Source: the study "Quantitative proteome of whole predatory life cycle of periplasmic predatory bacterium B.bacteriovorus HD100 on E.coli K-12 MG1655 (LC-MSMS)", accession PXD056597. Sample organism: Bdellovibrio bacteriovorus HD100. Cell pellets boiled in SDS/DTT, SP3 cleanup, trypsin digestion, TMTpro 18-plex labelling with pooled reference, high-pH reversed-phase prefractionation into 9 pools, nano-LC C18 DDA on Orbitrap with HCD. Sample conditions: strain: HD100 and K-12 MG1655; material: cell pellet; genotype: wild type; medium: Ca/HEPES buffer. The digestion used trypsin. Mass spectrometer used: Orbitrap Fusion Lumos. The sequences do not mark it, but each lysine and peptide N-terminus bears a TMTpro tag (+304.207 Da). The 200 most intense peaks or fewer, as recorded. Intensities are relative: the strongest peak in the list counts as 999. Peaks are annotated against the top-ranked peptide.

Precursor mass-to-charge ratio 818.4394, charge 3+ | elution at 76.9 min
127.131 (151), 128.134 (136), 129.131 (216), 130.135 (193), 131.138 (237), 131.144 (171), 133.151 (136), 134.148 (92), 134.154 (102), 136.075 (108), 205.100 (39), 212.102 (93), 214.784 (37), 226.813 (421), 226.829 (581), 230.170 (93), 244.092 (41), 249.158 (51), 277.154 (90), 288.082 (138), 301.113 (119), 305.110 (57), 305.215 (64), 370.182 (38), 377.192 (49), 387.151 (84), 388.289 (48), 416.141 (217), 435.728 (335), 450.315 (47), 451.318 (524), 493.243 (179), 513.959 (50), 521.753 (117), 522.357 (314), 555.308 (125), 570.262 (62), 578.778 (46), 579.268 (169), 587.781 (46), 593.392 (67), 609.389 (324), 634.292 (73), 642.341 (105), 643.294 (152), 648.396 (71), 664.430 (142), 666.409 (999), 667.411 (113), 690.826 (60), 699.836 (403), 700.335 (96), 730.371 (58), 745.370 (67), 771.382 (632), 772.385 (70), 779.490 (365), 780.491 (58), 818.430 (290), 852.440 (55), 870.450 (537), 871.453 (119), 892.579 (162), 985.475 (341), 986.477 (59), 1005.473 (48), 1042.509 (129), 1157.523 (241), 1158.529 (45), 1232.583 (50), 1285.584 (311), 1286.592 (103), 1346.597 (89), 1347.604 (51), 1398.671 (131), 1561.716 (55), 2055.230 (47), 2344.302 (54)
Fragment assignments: [(451.318, "y1 +K"), (522.357, "y2 +A"), (609.389, "y3 +S"), (666.409, "y4 +G"), (779.490, "y5 +I"), (892.579, "y6 +L"), (555.308, "b2 +SY"), (642.341, "b3 +S"), (771.382, "b4 +E"), (870.450, "b5 +V"), (985.475, "b6 +D"), (1157.523, "b8 +GD"), (1285.584, "b9 +Q"), (1398.671, "b10 +L"), (1561.716, "b11 +Y"), (648.396, "y4-H2O"), (852.440, "b5-H2O"), (244.092, "internal-DQ"), (249.158, "internal-LY-CO"), (277.154, "internal-LY"), (288.082, "internal-DGD"), (301.113, "internal-GDQ"), (387.151, "internal-VDGD"), (416.141, "internal-DGDQ"), (136.075, "imm Y"), (305.215, "intact tag"), (127.131, "tag reporter"), (128.134, "tag reporter"), (129.131, "tag reporter"), (130.135, "tag reporter"), (131.138, "tag reporter"), (131.144, "tag reporter"), (133.151, "tag reporter"), (134.148, "tag reporter"), (134.154, "tag reporter"), (667.411, "y4 iso1"), (772.385, "b4 iso1"), (780.491, "y5 iso1"), (871.453, "b5 iso1"), (986.477, "b6 iso1"), (1158.529, "b8 iso1"), (1286.592, "b9 iso1")]
Best hit: SYSEVDGDQLYLIGSAK (confidence 99%)
PTMs: only the fixed ones
Molecular formula: C97[13C]14H175N21[15N]4O36
Precursor error: -0.8 ppm
Matched intensity: 65%
Bonds covered: 14 of 16
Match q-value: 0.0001
Source protein: Uncharacterized protein (Bd2079, Q6MLD3)
Location: 75-91
Taxon: Bdellovibrio bacteriovorus
Precursor neutral mass: 2452.296 Da